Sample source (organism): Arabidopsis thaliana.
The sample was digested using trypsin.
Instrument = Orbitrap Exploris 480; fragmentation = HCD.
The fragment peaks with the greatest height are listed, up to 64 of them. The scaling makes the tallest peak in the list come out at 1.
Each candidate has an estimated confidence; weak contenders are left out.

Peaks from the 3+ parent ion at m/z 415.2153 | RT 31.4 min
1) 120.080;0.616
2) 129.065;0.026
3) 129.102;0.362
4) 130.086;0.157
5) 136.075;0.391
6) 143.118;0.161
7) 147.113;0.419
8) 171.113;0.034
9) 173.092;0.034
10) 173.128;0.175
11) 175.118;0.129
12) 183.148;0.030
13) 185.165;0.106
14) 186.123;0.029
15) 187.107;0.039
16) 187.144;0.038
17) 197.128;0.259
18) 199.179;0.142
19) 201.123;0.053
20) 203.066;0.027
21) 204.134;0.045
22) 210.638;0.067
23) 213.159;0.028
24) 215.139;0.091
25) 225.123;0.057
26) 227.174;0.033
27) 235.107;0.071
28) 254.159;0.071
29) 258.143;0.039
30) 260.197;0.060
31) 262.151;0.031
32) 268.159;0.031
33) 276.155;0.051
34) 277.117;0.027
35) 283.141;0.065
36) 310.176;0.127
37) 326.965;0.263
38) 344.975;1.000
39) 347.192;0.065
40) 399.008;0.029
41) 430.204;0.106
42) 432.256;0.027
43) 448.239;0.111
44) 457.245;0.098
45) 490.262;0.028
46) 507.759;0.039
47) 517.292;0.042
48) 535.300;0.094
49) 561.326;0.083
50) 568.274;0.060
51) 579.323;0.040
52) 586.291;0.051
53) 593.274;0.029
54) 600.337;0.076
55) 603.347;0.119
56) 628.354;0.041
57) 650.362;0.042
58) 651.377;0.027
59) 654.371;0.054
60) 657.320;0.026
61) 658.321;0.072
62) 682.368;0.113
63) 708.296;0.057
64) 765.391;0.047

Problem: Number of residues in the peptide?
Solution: The peptide is 10 residues long.

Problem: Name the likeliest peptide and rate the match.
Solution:
1) ARSDYDYLIK: 99%

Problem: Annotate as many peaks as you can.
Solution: 147.113 y1; 136.075 imm(Y); 129.102 y1-H2O; 130.086 y1-NH3; 430.204 b4; 260.197 y2; 708.296 b6; 187.144 y3(2+); 593.274 b5; 651.377 y5

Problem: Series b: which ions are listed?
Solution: b4, b5 and b6.